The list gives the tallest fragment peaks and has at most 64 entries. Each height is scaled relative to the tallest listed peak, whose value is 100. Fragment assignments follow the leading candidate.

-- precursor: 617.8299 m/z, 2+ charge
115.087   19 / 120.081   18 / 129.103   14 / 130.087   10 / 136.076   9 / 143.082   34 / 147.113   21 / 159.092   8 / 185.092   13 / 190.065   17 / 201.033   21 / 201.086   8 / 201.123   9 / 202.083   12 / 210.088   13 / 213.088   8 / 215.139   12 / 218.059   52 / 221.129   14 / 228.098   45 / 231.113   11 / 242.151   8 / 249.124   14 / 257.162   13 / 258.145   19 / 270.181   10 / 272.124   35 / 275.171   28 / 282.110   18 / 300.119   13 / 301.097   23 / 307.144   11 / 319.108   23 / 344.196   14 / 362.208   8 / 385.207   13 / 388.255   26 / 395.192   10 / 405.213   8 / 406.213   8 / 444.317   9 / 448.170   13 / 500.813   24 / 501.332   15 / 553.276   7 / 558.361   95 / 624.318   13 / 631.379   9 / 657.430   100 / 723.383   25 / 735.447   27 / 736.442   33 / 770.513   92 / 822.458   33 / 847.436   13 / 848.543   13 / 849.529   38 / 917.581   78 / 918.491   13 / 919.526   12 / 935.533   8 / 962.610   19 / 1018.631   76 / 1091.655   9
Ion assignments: 120.081 is imm(F), 129.103 is y1-18, 130.087 is y1-17, 147.113 is y1, 185.092 is a2, 213.088 is b2, 272.124 is a3, 282.110 is b3-18, 300.119 is b3, 307.144 is y2, 395.192 is b4-18, 406.213 is y3, 553.276 is y4, 624.318 is y5, 723.383 is y6, 822.458 is y7, 935.533 is y8
Putative peptide: DPSLVVAFVC(+57.02)K, probability 99%
Calculated monoisotopic mass: 1233.6427 Da
Error: +2.0 ppm
Bonds covered: 9 of 10
Residues the ladder does not order: D1-P2
Probable co-eluting peptide: GC(+57.02)TFLVGLIQK (2+, m/z 618.35): 218.059 is b2, 275.171 is y2, 319.108 is b3, 388.255 is y3, 558.361 is y5, 657.430 is y6, 770.513 is y7, 917.581 is y8, 1018.631 is y9

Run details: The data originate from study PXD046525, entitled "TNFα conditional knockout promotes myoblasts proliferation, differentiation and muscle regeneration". The sample was obtained from Mus musculus. The sample: material: primary myoblasts; genotype: floxed control (Tnf flox); time: 2 days differentiation; extract: cytoplasmic protein fraction. Proteins were digested with trypsin. Recorded with HCD fragmentation (instrument: Orbitrap Exploris 480).